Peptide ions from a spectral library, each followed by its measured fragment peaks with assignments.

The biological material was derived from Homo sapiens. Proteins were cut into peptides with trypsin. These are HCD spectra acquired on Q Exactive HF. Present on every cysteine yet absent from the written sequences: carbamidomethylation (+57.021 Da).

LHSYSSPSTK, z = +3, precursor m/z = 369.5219
110.072 | 100% [imm(H)]
175.119 | 72%
129.102 | 53% [y1-H2O]
84.081 | 45% [imm(K-NH3)]
600.382 | 43%
86.097 | 39% [imm(L/I)]
529.347 | 38%
209.104 | 33%
147.113 | 27% [y1]
599.371 | 21%
84.045 | 20%
120.081 | 20%
482.310 | 18%
432.246 | 17% [y4]
216.627 | 17% [y4++]
130.087 | 15% [y1-NH3]
251.151 | 15% [b2]
181.109 | 14%
351.215 | 12%
158.092 | 12%
258.145 | 12%
195.076 | 10%
136.076 | 10% [imm(Y)]
335.193 | 10% [y3]
102.055 | 10%
124.040 | 10%
359.715 | 10%
430.278 | 10%
338.183 | 9% [b3]
532.273 | 9%
488.286 | 8%
248.161 | 8% [y2]
570.268 | 7% [b5-H2O]
423.224 | 7%
112.087 | 7%
101.071 | 6%
360.222 | 6%
141.066 | 6%
276.156 | 6%
352.200 | 6%
Match confidence: confident